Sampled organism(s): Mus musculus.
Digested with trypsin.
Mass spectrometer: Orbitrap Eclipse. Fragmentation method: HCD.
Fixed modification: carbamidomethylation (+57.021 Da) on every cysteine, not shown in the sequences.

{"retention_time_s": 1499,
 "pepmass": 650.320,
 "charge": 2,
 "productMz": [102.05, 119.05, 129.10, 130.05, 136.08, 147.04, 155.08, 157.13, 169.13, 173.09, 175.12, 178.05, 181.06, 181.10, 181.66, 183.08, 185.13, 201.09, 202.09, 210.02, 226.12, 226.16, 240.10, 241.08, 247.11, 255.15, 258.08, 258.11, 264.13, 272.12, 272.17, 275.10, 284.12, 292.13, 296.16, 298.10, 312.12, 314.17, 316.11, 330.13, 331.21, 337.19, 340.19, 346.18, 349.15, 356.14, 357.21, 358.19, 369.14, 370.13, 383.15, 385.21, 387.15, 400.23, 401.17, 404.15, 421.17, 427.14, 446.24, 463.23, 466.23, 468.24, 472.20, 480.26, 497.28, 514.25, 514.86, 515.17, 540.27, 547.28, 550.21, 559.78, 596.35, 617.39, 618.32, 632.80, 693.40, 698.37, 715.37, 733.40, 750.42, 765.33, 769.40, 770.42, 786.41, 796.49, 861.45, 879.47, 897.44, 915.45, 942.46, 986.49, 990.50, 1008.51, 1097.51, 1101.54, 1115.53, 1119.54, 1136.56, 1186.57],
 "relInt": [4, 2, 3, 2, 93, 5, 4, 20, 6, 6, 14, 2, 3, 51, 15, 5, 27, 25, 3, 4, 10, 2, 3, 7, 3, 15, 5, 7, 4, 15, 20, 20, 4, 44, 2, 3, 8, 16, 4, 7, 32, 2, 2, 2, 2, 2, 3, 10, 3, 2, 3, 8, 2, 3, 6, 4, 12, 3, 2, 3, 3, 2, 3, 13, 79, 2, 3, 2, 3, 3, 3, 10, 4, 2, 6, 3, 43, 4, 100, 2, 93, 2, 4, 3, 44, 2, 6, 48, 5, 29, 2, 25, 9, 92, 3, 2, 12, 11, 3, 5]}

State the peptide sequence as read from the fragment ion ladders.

The uncharged mass of the precursor at m/z 650.320 (2+) is 1298.625 Da.

We read the y series from the C-terminus, starting from water plus a proton (19.018):
y1 175.12: +156.10 = R
y2 272.17: +97.05 = P
y3 400.23: +128.06 = Q
y4 497.28: +97.05 = P
y5 596.35: +99.07 = V
y6 693.40: +97.05 = P
y7 750.42: +57.02 = G
y8 879.47: +129.05 = E
y9 1008.51: +129.04 = E
y10 1136.56: +128.05 = Q
Mass difference, last y ion to MH+: 163.07 = Y

b series, N-terminal residue first, counted from a proton (1.007):
b2 292.13: +291.12 = a gap that fits Q + Y (order open)
b3 421.17: +129.04 = E
b4 550.21: +129.04 = E

It matches YQEEGPVPQPR, which is 1298.626 Da by calculation.

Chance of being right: 99%
Annotated peaks: y1 +R at 175.12 | y2 +P at 272.17 | y3 +Q at 400.23 | y4 +P at 497.28 | y5 +V at 596.35 | y6 +P at 693.40 | y7 +G at 750.42 | y8 +E at 879.47 | y9 +E at 1008.51 | y10 +Q at 1136.56 | b2 +YQ at 292.13 | b3 +E at 421.17 | b4 +E at 550.21 | y2-NH3 at 255.15 | y4-NH3 at 480.26 | y7-NH3 at 733.40 | y8-H2O at 861.45 | y9-H2O at 990.50 | y10-NH3 at 1119.54 | y10-H2O++ at 559.78 | b2-NH3 at 275.10 | b3-NH3 at 404.15 | a2 at 264.13 | internal-GP at 155.08 | internal-PQ at 226.12 | internal-QE-H2O at 240.10 | internal-QE at 258.11 | internal-EGP at 284.12 | internal-EEG-H2O at 298.10 | internal-EEG at 316.11 | internal-QEE-H2O at 369.14 | internal-QEE at 387.15 | imm. E at 102.05 | imm. Y at 136.08